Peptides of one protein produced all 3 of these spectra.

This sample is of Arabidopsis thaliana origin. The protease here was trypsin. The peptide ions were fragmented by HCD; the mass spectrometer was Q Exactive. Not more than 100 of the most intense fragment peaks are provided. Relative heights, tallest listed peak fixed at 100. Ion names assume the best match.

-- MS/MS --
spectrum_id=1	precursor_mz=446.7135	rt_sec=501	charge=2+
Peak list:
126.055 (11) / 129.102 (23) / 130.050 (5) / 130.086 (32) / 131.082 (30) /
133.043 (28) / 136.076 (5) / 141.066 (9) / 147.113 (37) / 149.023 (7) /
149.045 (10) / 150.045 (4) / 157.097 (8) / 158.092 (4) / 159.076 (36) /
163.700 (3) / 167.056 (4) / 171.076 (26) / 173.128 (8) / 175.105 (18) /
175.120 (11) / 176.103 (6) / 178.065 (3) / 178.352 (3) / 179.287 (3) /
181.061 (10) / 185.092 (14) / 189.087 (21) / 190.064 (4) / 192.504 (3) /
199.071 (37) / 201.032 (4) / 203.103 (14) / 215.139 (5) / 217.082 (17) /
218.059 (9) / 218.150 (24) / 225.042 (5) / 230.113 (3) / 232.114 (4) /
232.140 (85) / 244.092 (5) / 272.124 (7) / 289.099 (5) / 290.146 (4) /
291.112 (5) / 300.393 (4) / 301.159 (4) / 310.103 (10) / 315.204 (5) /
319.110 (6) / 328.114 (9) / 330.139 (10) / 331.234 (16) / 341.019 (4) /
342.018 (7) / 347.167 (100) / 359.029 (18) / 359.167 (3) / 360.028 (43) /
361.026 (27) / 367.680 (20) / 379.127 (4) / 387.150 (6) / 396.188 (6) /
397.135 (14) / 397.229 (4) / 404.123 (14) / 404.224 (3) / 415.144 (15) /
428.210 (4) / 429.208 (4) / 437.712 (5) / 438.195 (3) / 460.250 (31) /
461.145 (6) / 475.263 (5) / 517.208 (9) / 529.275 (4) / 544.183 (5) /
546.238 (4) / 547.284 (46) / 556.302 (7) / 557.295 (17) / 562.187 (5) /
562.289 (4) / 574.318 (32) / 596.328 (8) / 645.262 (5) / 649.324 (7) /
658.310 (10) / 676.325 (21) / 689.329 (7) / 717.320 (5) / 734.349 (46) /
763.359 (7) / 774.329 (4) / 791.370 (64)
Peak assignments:
m/z 147.113: y1
m/z 218.150: y2
m/z 331.234: y3
m/z 574.318: y5
m/z 734.349: y6
m/z 367.680: y6^2
m/z 791.370: y7
m/z 396.188: y7^2
m/z 159.076: b2
m/z 319.110: b3
m/z 562.187: b5
m/z 129.102: y1-H2O
m/z 130.086: y1-NH3
m/z 556.302: y5-H2O
m/z 557.295: y5-NH3
m/z 717.320: y6-NH3
m/z 359.167: y6-NH3^2
m/z 141.066: b2-H2O
m/z 544.183: b5-H2O
m/z 131.082: a2
m/z 291.112: a3
m/z 437.712: precursor-H2O^2
m/z 438.195: precursor-NH3^2
m/z 404.123: internal C(+57.02)QD
m/z 428.210: internal QDLA
m/z 461.145: internal GC(+57.02)QD
m/z 517.208: internal C(+57.02)QDL
m/z 133.043: C(cam) immonium
Top hit: TGC(+57.02)QDLAK [99%]

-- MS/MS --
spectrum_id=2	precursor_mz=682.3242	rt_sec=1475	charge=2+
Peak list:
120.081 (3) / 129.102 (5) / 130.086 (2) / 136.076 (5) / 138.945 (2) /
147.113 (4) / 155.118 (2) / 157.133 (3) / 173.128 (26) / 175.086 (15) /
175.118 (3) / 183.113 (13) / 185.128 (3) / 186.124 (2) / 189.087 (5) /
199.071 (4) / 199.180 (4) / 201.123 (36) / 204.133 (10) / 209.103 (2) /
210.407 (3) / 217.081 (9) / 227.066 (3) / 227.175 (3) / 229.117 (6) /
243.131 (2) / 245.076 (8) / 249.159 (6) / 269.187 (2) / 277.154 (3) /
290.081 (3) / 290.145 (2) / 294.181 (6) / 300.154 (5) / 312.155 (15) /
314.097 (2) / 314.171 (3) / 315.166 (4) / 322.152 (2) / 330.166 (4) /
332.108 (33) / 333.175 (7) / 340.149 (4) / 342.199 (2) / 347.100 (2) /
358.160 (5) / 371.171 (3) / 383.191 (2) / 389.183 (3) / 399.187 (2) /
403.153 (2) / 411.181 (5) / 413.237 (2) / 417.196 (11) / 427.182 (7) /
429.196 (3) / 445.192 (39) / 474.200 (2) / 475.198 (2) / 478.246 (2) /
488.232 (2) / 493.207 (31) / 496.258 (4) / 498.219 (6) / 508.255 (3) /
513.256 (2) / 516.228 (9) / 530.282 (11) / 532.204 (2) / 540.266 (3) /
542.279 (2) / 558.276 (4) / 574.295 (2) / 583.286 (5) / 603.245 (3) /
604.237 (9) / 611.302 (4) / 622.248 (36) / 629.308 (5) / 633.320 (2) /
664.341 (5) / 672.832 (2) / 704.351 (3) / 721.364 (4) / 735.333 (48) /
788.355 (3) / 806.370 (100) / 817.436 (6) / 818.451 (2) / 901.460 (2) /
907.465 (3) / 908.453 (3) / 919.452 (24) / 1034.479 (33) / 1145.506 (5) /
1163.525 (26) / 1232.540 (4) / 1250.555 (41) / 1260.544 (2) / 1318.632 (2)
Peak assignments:
m/z 147.113: y1
m/z 204.133: y2
m/z 333.175: y3
m/z 493.207: y4
m/z 622.248: y5
m/z 735.333: y6
m/z 806.370: y7
m/z 919.452: y8
m/z 1034.479: y9
m/z 1163.525: y10
m/z 1250.555: y11
m/z 201.123: b2
m/z 330.166: b3
m/z 445.192: b4
m/z 558.276: b5
m/z 629.308: b6
m/z 129.102: y1-H2O
m/z 130.086: y1-NH3
m/z 186.124: y2-H2O
m/z 315.166: y3-H2O
m/z 475.198: y4-H2O
m/z 604.237: y5-H2O
m/z 788.355: y7-H2O
m/z 1145.506: y10-H2O
m/z 1232.540: y11-H2O
m/z 183.113: b2-H2O
m/z 312.155: b3-H2O
m/z 427.182: b4-H2O
m/z 540.266: b5-H2O
m/z 611.302: b6-H2O
m/z 173.128: a2
m/z 417.196: a4
m/z 530.282: a5
m/z 157.133: internal IA-CO
m/z 185.128: internal IA
m/z 189.087: internal SE-CO
m/z 199.071: internal SE-H2O
m/z 217.081: internal SE
m/z 227.066: internal ED-H2O
m/z 229.117: internal DI
m/z 243.131: internal LE
m/z 245.076: internal ED
m/z 290.081: internal EC(+57.02)
m/z 300.154: internal DIA
m/z 314.097: internal SED-H2O
m/z 314.171: internal ALE
m/z 332.108: internal SED
m/z 340.149: internal EDI-H2O
m/z 347.100: internal C(+57.02)EG
m/z 358.160: internal EDI
m/z 413.237: internal DIAL
m/z 429.196: internal EDIA
m/z 474.200: internal ALEC(+57.02)
m/z 532.204: internal LEC(+57.02)E
Top hit: ISEDIALEC(+57.02)EGK [99%]

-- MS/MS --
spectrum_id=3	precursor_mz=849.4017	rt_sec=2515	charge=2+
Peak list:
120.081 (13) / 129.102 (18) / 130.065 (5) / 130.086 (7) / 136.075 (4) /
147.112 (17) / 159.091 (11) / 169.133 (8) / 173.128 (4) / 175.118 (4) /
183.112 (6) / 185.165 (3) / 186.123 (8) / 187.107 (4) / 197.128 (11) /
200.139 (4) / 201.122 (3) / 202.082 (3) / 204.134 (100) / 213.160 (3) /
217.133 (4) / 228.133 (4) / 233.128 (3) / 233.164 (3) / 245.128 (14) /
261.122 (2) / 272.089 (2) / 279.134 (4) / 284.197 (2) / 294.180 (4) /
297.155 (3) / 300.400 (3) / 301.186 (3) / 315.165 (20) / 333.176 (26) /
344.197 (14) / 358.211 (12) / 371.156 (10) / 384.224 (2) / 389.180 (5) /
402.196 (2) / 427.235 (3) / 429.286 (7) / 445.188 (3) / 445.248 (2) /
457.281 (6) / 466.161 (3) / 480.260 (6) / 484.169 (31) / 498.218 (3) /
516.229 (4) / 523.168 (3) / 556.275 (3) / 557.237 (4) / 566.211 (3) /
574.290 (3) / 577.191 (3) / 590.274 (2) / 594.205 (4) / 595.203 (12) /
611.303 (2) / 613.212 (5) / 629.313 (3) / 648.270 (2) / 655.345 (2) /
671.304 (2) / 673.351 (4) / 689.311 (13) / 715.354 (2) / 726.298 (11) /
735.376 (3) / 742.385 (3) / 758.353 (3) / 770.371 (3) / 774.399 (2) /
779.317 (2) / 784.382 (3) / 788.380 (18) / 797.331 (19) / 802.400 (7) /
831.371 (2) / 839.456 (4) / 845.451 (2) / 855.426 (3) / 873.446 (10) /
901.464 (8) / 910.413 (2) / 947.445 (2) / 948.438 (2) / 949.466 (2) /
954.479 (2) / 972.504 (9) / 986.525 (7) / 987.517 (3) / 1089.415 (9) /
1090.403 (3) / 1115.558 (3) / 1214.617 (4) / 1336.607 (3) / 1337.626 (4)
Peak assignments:
m/z 147.112: y1
m/z 204.134: y2
m/z 333.176: y3
m/z 484.169: y4
m/z 613.212: y5
m/z 726.298: y6
m/z 797.331: y7
m/z 910.413: y8
m/z 197.128: b2
m/z 344.197: b3
m/z 457.281: b4
m/z 673.351: b6
m/z 788.380: b7
m/z 901.464: b8
m/z 972.504: b9
m/z 1214.617: b11
m/z 129.102: y1-H2O
m/z 130.086: y1-NH3
m/z 186.123: y2-H2O
m/z 187.107: y2-NH3
m/z 315.165: y3-H2O
m/z 466.161: y4-H2O
m/z 595.203: y5-H2O
m/z 779.317: y7-H2O
m/z 655.345: b6-H2O
m/z 770.371: b7-H2O
m/z 169.133: a2
m/z 429.286: a4
m/z 173.128: internal IS-CO
m/z 183.112: internal IS-H2O
m/z 201.122: internal IS
m/z 217.133: internal PF-CO
m/z 245.128: internal PF
m/z 358.211: internal PFI
m/z 445.188: internal ISED
m/z 523.168: internal LEC(+47.98)E
m/z 689.311: internal PFISED
m/z 120.081: F immonium
Top hit: VPFISEDIALEC(+47.98)EGK [90%]

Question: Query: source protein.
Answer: Photosystem I reaction center subunit N, chloroplastic (PSAN, P49107).

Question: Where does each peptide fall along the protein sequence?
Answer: TGCQDLAK (133-140), VPFISEDIALECEGK (144-158), ISEDIALECEGK (147-158).

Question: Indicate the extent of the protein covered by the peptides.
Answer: In residues: 23 of 171, or 13%.